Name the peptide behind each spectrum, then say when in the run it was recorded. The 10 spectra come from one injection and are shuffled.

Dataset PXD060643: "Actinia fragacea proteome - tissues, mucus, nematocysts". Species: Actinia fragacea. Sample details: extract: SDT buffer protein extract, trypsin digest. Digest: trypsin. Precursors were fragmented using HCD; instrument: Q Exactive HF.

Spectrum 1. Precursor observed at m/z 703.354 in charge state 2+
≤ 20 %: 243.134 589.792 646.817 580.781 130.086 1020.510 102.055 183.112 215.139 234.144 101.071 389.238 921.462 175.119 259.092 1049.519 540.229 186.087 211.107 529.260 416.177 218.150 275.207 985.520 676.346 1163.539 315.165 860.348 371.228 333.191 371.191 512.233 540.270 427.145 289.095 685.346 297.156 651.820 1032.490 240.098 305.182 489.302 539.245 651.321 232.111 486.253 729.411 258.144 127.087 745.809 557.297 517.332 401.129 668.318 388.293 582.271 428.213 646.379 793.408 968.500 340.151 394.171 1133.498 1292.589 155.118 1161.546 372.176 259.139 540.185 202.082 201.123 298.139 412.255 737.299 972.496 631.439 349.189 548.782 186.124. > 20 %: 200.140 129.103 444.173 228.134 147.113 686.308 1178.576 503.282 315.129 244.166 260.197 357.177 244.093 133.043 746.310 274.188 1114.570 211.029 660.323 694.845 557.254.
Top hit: NLEQQM[Oxidation]EELKK
Reliability: almost certain, 99%
Marked peaks:
- y1, 147.113
- y2, 275.207
- y3, 388.293
- y4, 517.332
- y5, 646.379
- y6, 793.408
- y7, 921.462
- y8, 1049.519
- y9, 1178.576
- y9^2, 589.792
- b2, 228.134
- b3, 357.177
- y1-18, 129.103
- y1-17, 130.086
- y6-64, 729.411
- y8-17, 1032.490
- y9-64, 1114.570
- y9-17, 1161.546
- y9-18^2, 580.781
- b2-17, 211.107
- b3-17, 340.151
- a2, 200.140
- precursor-17^2, 694.845
- internal LEQ, 371.191
- internal ELK, 371.228
- internal EEL, 372.176
- Q immonium, 101.071
- E immonium, 102.055
Recorded at 15.2 min

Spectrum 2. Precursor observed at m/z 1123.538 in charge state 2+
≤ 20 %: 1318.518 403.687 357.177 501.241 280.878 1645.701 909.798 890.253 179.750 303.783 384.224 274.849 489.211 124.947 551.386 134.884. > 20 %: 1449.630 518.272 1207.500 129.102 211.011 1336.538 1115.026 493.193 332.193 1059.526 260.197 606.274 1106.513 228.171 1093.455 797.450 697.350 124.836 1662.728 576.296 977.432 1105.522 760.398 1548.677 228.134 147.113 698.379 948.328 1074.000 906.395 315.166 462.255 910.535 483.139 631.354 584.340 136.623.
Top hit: VKNLENVIENC[Carbamidomethyl]NQDNSDLK
Reliability: almost certain, 99%
Marked peaks:
- y1, 147.113
- y2, 260.197
- y4, 462.255
- y5, 576.296
- y9, 1093.455
- y10, 1207.500
- y11, 1336.538
- y12, 1449.630
- y13, 1548.677
- y14, 1662.728
- y18^2, 1074.000
- b2, 228.171
- b5, 584.340
- b6, 698.379
- b7, 797.450
- b8, 910.535
- y1-18, 129.102
- y11-18, 1318.518
- y14-17, 1645.701
- precursor-17^2, 1115.026
- internal NL, 228.134
- internal NLE, 357.177
Recorded at 37.2 min

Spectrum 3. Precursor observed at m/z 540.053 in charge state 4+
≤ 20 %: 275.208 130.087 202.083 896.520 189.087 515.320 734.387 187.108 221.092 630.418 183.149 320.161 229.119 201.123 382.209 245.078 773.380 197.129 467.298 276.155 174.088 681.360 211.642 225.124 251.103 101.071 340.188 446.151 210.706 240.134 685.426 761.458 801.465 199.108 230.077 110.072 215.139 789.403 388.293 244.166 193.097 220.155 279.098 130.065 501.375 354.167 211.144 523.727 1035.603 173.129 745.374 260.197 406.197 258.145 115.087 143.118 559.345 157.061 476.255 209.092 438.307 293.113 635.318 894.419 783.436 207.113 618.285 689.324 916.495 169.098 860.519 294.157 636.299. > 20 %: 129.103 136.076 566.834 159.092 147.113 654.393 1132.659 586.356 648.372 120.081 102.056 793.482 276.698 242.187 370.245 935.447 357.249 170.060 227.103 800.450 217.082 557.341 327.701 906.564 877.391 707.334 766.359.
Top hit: LKQPLSENDPELYEILKK
Reliability: almost certain, 99%
Marked peaks:
- y1, 147.113
- y2, 275.208
- y3, 388.293
- y4, 501.375
- y5, 630.418
- y6, 793.482
- y7, 906.564
- y8, 1035.603
- y9, 1132.659
- y9^2, 566.834
- y11^2, 681.360
- y13^2, 789.403
- b2, 242.187
- b3, 370.245
- b4, 467.298
- y1-18, 129.103
- y1-17, 130.087
- internal PEL, 340.188
- internal ELY, 406.197
- internal SEND, 446.151
- internal PELYEI, 745.374
- Q immonium, 101.071
- E immonium, 102.056
- Y immonium, 136.076
Recorded at 48.9 min

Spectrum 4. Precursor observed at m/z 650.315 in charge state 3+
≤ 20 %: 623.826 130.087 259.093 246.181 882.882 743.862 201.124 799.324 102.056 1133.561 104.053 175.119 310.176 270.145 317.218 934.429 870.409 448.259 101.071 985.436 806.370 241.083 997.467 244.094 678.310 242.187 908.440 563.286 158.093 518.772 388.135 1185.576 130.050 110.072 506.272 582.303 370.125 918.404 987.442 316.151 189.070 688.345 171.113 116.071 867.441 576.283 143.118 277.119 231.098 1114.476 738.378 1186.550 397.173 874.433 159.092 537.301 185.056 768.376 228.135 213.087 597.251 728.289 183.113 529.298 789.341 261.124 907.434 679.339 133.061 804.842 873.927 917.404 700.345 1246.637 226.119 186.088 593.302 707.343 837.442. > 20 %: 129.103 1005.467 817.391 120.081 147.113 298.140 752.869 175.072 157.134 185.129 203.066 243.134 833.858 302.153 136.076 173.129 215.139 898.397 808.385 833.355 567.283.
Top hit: DSLEEELKAQQDDMAVK
Reliability: almost certain, 99%
Marked peaks:
- y1, 147.113
- y2, 246.181
- y3, 317.218
- y4, 448.259
- y5, 563.286
- y6, 678.310
- y7, 806.370
- y8, 934.429
- y9, 1005.467
- y10, 1133.561
- y10^2, 567.283
- y11, 1246.637
- y11^2, 623.826
- y12^2, 688.345
- y13^2, 752.869
- y14^2, 817.391
- y15^2, 873.927
- b2, 203.066
- b3, 316.151
- y1-18, 129.103
- y1-17, 130.087
- y7-17, 789.341
- y8-17, 917.404
- y12-18^2, 679.339
- y13-18^2, 743.862
- y14-18^2, 808.385
- y16-18^2, 908.440
- b2-18, 185.056
- b3-18, 298.140
- a2, 175.072
- internal MAV, 302.153
- internal EEE-18, 370.125
- internal EEE, 388.135
- Q immonium, 101.071
- E immonium, 102.056
- M immonium, 104.053
- y15^2 13C, 874.433
Recorded at 49.7 min

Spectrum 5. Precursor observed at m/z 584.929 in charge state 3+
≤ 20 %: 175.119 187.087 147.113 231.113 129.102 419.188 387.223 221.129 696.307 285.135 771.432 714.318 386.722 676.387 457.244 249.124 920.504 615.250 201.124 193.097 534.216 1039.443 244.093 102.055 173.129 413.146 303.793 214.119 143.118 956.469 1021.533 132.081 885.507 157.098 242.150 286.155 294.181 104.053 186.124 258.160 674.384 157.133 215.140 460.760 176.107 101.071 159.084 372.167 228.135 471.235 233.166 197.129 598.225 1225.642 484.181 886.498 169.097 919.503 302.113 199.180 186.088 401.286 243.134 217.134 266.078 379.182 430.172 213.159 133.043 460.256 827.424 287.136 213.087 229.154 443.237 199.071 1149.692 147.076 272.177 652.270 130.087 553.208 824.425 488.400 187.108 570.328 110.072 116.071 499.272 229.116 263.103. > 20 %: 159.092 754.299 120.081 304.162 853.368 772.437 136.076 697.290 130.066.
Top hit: QDWANVWVGYDDER
Reliability: almost certain, 99%
Marked peaks:
- y1, 175.119
- y2, 304.162
- y3, 419.188
- y4, 534.216
- y6, 754.299
- y7, 853.368
- y8, 1039.443
- b2, 244.093
- b3, 430.172
- b5, 615.250
- b6, 714.318
- y2-17, 287.136
- b3-17, 413.146
- b4-17, 484.181
- b5-17, 598.225
- b6-18, 696.307
- a1, 101.071
- internal VG-28, 129.102
- internal VG, 157.098
- internal AN, 186.088
- internal NV-28, 186.124
- internal NV, 214.119
- internal VW-28, 258.160
- internal VW, 286.155
- internal DW, 302.113
- internal WAN, 372.167
- internal WANV, 471.235
- E immonium, 102.055
- Y immonium, 136.076
- W immonium, 159.092
Recorded at 64.3 min

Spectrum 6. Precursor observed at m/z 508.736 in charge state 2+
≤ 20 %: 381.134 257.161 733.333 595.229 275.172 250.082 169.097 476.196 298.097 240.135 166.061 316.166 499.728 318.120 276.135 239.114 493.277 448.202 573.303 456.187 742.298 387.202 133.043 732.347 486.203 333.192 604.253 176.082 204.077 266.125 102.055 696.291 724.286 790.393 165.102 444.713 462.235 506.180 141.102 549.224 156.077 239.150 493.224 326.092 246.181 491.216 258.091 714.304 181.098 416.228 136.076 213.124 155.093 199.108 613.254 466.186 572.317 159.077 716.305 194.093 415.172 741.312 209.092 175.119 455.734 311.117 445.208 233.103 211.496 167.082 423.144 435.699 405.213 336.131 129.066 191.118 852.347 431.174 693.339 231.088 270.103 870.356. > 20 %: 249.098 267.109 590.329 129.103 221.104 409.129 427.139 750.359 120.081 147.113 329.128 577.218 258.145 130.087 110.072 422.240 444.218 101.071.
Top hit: EHC[Carbamidomethyl]PAFQK
Reliability: almost certain, 99%
Marked peaks:
- y1, 147.113
- y2, 275.172
- y3, 422.240
- y4, 493.277
- y5, 590.329
- y6, 750.359
- y7^2, 444.218
- b2, 267.109
- b3, 427.139
- b5, 595.229
- b6, 742.298
- b7, 870.356
- y1-18, 129.103
- y1-17, 130.087
- y2-18, 257.161
- y2-17, 258.145
- y3-17, 405.213
- y5-17, 573.303
- y6-17, 733.333
- y7-17^2, 435.699
- b2-18, 249.098
- b3-18, 409.129
- b4-18, 506.180
- b5-18, 577.218
- b6-18, 724.286
- b7-18, 852.347
- a1, 102.055
- a2, 239.114
- a6, 714.304
- precursor-18^2, 499.728
- internal PA-28, 141.102
- internal PA, 169.097
- internal C[Carbamidomethyl]P, 258.091
- internal HC[Carbamidomethyl]-28, 270.103
- internal FQ, 276.135
- internal HC[Carbamidomethyl], 298.097
- internal PAF, 316.166
- internal C[Carbamidomethyl]PA, 329.128
- internal HC[Carbamidomethyl]PA, 466.186
- internal C[Carbamidomethyl]PAF, 476.196
- Q immonium, 101.071
- H immonium, 110.072
- F immonium, 120.081
- C(cam) immonium, 133.043
Recorded at 9.1 min

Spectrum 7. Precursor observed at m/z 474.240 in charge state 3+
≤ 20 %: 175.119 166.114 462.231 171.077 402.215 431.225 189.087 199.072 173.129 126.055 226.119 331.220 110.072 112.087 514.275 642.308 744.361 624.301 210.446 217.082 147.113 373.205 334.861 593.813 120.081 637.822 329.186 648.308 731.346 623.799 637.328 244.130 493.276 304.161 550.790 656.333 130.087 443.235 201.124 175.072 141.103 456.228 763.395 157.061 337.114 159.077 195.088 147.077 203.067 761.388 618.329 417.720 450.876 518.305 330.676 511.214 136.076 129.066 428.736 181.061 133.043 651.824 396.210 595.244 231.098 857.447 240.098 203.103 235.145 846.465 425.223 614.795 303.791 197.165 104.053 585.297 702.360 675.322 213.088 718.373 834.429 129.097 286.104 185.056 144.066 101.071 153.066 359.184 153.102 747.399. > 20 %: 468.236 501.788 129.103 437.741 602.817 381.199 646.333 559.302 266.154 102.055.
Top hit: ESSDKLTEAERR
Reliability: almost certain, 99%
Marked peaks:
- y1, 175.119
- y2, 331.220
- y2^2, 166.114
- y4^2, 266.154
- y5^2, 330.676
- y6, 761.388
- y6^2, 381.199
- y7^2, 437.741
- y8^2, 501.788
- y9^2, 559.302
- y9^3, 373.205
- y10^2, 602.817
- y10^3, 402.215
- y11^2, 646.333
- y11^3, 431.225
- b2, 217.082
- b11^2, 623.799
- y3-17, 443.235
- y4-17, 514.275
- y6-17, 744.361
- y7-17, 857.447
- y7-18^2, 428.736
- y8-17^2, 493.276
- y9-17^2, 550.790
- y10-18^2, 593.813
- y11-18^2, 637.328
- y11-17^2, 637.822
- b2-18, 199.072
- b3-18, 286.104
- b6-18, 642.308
- b11-18^2, 614.795
- a1, 102.055
- a2, 189.087
- precursor-18^3, 468.236
- internal SS-28, 147.077
- internal SS-18, 157.061
- internal SS, 175.072
- internal SD-18, 185.056
- internal SD, 203.067
- internal TE-28, 203.103
- internal TE-18, 213.088
- internal TE, 231.098
- internal DK, 244.130
- R-17 immonium, 112.087
- b11^2 13C, 624.301
Recorded at 9.1 min

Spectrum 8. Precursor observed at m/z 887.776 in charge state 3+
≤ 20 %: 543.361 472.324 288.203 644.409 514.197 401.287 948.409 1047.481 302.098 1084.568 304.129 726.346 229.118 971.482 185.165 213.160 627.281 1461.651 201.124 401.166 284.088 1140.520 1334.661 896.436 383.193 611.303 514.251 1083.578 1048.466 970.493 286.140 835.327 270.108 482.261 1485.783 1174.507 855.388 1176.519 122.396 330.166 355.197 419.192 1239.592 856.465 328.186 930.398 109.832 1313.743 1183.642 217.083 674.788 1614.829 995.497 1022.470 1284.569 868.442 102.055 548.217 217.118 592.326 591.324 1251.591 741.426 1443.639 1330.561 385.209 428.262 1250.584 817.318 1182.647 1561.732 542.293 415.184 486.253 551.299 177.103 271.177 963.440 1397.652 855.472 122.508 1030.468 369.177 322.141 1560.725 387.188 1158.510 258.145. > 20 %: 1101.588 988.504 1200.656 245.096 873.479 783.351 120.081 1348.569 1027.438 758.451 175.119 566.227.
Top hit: SSFPM[Oxidation]PGDIVEGDIVLDDNTAALLR
Reliability: almost certain, 99%
Marked peaks:
- y1, 175.119
- y2, 288.203
- y3, 401.287
- y4, 472.324
- y5, 543.361
- y6, 644.409
- y7, 758.451
- y8, 873.479
- y9, 988.504
- y10, 1101.588
- y10^2, 551.299
- y11, 1200.656
- y12, 1313.743
- y14, 1485.783
- y15, 1614.829
- b3, 322.141
- b4, 419.192
- b5, 566.227
- b8, 835.327
- b9, 948.409
- b10, 1047.481
- b11, 1176.519
- b13, 1348.569
- b14, 1461.651
- b15, 1560.725
- y2-17, 271.177
- y7-17, 741.426
- y8-18, 855.472
- y9-18, 970.493
- y9-17, 971.482
- y10-18, 1083.578
- y10-17, 1084.568
- y10-18^2, 542.293
- y11-18, 1182.647
- b3-18, 304.129
- b5-18, 548.217
- b8-18, 817.318
- b9-18, 930.398
- b11-18, 1158.510
- b13-64, 1284.569
- b13-18, 1330.561
- b14-64, 1397.652
- b14-18, 1443.639
- internal IV-28, 185.165
- internal DI-28, 201.124
- internal IV, 213.160
- internal DI, 229.118
- internal PM[Oxidation], 245.096
- internal PGD, 270.108
- internal EGD-18, 284.088
- internal GDI, 286.140
- internal EGD, 302.098
- internal DIV, 328.186
- internal PGDI, 383.193
- internal GDIV, 385.209
- internal VEGD, 401.166
- internal EGDI, 415.184
- internal PGDIV, 482.261
- internal PM[Oxidation]PGD, 514.197
- internal PGDIVE, 611.303
- internal PM[Oxidation]PGDI, 627.281
- E immonium, 102.055
- F immonium, 120.081
- y11-18 13C, 1183.642
- b15 13C, 1561.732
Recorded at 75.3 min

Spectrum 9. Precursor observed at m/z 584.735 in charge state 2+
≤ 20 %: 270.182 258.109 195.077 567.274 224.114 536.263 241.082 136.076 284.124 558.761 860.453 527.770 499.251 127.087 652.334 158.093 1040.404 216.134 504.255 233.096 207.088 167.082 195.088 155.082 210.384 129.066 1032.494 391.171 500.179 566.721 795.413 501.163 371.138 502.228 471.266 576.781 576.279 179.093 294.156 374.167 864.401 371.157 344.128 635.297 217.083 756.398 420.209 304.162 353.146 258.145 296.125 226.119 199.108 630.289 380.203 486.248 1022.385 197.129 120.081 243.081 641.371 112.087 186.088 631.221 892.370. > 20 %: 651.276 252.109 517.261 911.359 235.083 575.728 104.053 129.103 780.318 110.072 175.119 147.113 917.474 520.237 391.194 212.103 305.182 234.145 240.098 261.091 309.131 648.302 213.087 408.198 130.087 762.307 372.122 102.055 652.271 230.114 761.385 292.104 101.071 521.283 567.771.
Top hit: QEMEMESER
Reliability: almost certain, 99%
Marked peaks:
- y1, 175.119
- y2, 304.162
- y3, 391.194
- y4, 520.237
- y5, 651.276
- y6, 780.318
- y7, 911.359
- y8, 1040.404
- b2, 258.109
- y1-17, 158.093
- y3-17, 374.167
- y4-18, 502.228
- y4-17^2, 252.109
- y6-18, 762.307
- y8-18, 1022.385
- b2-18, 240.098
- b2-17, 241.082
- b3-18, 371.138
- b3-17, 372.122
- b4-18, 500.179
- b4-17, 501.163
- b5-18, 631.221
- a1, 101.071
- a2, 230.114
- precursor-18^2, 575.728
- E immonium, 102.055
- M immonium, 104.053
- R-17 immonium, 112.087
Further peaks fit a co-eluting peptide: NHGVIMPDASK (2+, m/z 584.79): y1 147.113, y2 234.145, y3 305.182, b3 309.131, b4 408.198, y4 420.209, y5 517.261, b5 521.283, y6 648.302, y7 761.385, y8 860.453, b8 864.401, y9 917.474
Recorded at 16.4 min

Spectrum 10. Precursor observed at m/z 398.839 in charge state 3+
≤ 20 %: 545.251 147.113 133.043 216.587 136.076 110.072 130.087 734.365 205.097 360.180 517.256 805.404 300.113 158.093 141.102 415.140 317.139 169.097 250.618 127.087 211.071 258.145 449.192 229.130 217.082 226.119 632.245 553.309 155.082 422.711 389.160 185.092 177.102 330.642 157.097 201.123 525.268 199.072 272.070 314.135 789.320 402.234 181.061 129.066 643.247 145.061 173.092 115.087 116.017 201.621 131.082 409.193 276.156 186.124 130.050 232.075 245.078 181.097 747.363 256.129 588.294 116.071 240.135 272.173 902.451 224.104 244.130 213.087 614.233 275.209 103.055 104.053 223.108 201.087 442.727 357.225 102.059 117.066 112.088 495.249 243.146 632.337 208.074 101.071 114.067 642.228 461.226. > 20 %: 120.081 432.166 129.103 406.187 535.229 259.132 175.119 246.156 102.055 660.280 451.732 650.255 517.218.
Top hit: C[Carbamidomethyl]RDIDEC[Carbamidomethyl]AR
Reliability: almost certain, 99%
Marked peaks:
- y1, 175.119
- y2, 246.156
- y3, 406.187
- y4, 535.229
- y5, 650.255
- b2, 317.139
- b3, 432.166
- b3^2, 216.587
- b4, 545.251
- b5, 660.280
- b5^2, 330.642
- b6, 789.320
- y1-17, 158.093
- y2-17, 229.130
- y3-17, 389.160
- y4-18, 517.218
- y5-18, 632.245
- b2-17, 300.113
- b3-17, 415.140
- b3-17^2, 208.074
- b5-17, 643.247
- a1, 133.043
- a4, 517.256
- E immonium, 102.055
- R-17 immonium, 112.088
Recorded at 8.6 min